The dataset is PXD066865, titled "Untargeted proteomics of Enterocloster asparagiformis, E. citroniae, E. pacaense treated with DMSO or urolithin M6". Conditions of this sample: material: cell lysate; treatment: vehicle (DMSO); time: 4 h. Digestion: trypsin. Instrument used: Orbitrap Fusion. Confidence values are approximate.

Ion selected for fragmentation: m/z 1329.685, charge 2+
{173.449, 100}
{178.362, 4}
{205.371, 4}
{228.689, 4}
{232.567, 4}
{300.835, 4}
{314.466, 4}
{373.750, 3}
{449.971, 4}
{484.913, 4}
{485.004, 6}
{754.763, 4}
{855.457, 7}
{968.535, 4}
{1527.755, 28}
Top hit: TALAQAGIELYPGASGNADEAVDALLK
Match confidence: 0.60
Precursor neutral mass: 2657.355 Da
What each peak is:
  855.457 b9
  968.535 b10
  1527.755 y16